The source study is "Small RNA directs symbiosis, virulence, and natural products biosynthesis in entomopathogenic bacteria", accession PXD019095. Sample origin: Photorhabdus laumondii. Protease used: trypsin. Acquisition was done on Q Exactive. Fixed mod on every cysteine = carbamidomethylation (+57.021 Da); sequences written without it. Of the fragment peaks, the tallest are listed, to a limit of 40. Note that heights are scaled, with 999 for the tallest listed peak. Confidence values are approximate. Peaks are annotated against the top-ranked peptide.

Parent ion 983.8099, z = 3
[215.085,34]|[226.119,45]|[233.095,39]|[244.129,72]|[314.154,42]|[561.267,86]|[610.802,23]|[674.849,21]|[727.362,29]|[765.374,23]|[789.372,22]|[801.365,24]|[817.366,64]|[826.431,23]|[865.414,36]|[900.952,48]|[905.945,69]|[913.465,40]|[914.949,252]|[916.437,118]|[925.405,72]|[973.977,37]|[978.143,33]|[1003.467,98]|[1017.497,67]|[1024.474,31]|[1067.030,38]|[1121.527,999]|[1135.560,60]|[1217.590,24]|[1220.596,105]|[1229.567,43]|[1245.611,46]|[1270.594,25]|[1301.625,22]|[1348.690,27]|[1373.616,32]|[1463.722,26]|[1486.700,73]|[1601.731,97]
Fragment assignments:
ion	m/z
b(2)-H2O	215.085
b(2)	233.095
int. DK	244.129
b(3)-H2O	314.154
y(9)^2+	561.267
y(10)^2+	610.802
y(11)^2+	674.849
y(6)	765.374
a(7)	789.372
b(15)^2+	801.365
b(7)	817.366
b(16)^2+	865.414
b(17)-H2O^2+	905.945
b(17)^2+	914.949
b(8)	916.437
y(7)	925.405
y(17)^2+	973.977
b(9)	1003.467
y(18)^2+	1017.497
y(8)	1024.474
y(19)^2+	1067.030
y(9)	1121.527
y(20)^2+	1135.560
y(10)	1220.596
b(11)	1229.567
y(22)^2+	1245.611
y(11)	1348.690
b(13)	1373.616
y(12)	1463.722
b(14)	1486.700
b(15)	1601.731
Interpretation: MTVQGYHVSPESGLDKVPVCMMTLNR (0.99)
Mods: only the fixed ones
Formula: C125H205N35O39S4
Calculated mass: 2948.4017 Da
Precursor error: +2.1 ppm
Intensity explained: 91%
Backbone bonds with an ion: 15 of 25
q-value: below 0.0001
Species: Photorhabdus laumondii